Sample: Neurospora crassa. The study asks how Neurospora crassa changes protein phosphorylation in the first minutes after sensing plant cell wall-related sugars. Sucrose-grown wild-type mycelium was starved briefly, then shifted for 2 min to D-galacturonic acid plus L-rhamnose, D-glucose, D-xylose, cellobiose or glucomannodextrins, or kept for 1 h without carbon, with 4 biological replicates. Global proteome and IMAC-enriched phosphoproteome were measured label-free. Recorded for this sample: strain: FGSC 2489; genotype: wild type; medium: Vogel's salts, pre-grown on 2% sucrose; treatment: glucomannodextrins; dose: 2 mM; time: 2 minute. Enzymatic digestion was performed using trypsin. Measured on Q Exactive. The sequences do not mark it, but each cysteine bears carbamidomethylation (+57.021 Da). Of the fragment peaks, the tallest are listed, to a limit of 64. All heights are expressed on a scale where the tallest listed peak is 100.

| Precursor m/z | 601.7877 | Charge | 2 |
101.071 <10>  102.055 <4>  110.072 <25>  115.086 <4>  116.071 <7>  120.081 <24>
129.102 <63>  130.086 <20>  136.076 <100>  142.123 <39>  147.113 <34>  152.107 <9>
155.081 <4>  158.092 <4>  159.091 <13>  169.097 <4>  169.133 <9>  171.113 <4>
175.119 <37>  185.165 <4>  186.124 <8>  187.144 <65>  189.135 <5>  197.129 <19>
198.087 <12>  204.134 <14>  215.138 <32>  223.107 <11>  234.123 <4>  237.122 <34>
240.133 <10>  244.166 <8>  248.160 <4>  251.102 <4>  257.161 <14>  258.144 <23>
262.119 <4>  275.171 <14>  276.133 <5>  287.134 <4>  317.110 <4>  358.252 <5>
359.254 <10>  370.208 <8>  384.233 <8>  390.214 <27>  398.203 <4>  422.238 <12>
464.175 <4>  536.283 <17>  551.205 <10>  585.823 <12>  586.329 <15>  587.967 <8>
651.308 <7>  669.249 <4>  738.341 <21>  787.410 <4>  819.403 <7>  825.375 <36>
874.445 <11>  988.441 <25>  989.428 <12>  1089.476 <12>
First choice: ITYSSDNFQK, 0.99
Mods: none
Calculated mass: 1201.5615 Da
Precursor error: -0.6 ppm
Share of listed intensity explained: 59%
Bond coverage: 9 of 9
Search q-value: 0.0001
Protein: glutamine--tRNA ligase (NCU07926, Q7S9Z2)
Location: 180-189
Matched peaks:
101.071 <10> [imm Q]  102.055 <4> [n/a]  110.072 <25> [n/a]  115.086 <4> [n/a]  116.071 <7> [n/a]  120.081 <24> [imm F]
129.102 <63> [y1-H2O]  130.086 <20> [y1-NH3]  136.076 <100> [imm Y]  142.123 <39> [n/a]  147.113 <34> [y1]  152.107 <9> [n/a]
155.081 <4> [n/a]  158.092 <4> [n/a]  159.091 <13> [n/a]  169.097 <4> [n/a]  169.133 <9> [n/a]  171.113 <4> [n/a]
175.119 <37> [n/a]  185.165 <4> [n/a]  186.124 <8> [n/a]  187.144 <65> [a2]  189.135 <5> [n/a]  197.129 <19> [b2-H2O]
198.087 <12> [n/a]  204.134 <14> [n/a]  215.138 <32> [b2]  223.107 <11> [internal-YS-CO]  234.123 <4> [internal-NF-CO]  237.122 <34> [n/a]
240.133 <10> [n/a]  244.166 <8> [n/a]  248.160 <4> [n/a]  251.102 <4> [internal-YS]  257.161 <14> [y2-H2O]  258.144 <23> [y2-NH3]
262.119 <4> [internal-NF]  275.171 <14> [y2]  276.133 <5> [internal-FQ]  287.134 <4> [n/a]  317.110 <4> [internal-SDN]  358.252 <5> [n/a]
359.254 <10> [n/a]  370.208 <8> [n/a]  384.233 <8> [n/a]  390.214 <27> [n/a]  398.203 <4> [n/a]  422.238 <12> [y3]
464.175 <4> [internal-SDNF]  536.283 <17> [y4]  551.205 <10> [n/a]  585.823 <12> [n/a]  586.329 <15> [n/a]  587.967 <8> [n/a]
651.308 <7> [y5]  669.249 <4> [n/a]  738.341 <21> [y6]  787.410 <4> [n/a]  819.403 <7> [n/a]  825.375 <36> [y7]
874.445 <11> [n/a]  988.441 <25> [y8]  989.428 <12> [n/a]  1089.476 <12> [y9]